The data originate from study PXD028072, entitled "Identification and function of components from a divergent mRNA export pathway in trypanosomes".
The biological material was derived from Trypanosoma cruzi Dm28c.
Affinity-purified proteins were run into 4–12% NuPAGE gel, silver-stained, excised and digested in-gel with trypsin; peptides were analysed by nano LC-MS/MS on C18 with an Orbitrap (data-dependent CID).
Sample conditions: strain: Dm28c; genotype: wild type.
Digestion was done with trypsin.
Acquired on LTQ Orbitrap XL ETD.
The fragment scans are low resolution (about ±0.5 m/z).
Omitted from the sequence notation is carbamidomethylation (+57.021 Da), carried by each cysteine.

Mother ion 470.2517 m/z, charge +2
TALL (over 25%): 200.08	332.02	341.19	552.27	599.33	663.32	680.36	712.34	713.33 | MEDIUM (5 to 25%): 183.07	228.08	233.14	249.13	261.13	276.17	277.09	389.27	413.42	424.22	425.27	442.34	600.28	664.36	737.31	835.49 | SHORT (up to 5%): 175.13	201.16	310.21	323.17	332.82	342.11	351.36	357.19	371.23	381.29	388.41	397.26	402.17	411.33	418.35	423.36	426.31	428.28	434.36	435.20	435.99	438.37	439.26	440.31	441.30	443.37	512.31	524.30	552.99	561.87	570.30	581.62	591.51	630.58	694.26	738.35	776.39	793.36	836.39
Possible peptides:
- NLLSMAYK (0.99)
Monoisotopic mass: 938.4895 Da
Precursor mass error: -0.7 ppm
Matched intensity: 46%
Bond coverage: 6 of 7
From protein: 14-3-3 protein (TCDM_07580, V5B9L7)
Measured neutral mass: 938.489 Da
Order taken from the database: N1-L2
Fragment matches:
200.08 → a2
228.08 → b2
310.21 → y2
323.17 → b3-H2O
341.19 → b3
381.29 → y3
428.28 → b4
512.31 → y4
599.33 → y5
600.28 → y5 iso1
694.26 → y6-H2O
712.34 → y6
713.33 → y6 iso1
776.39 → b7-NH3
793.36 → b7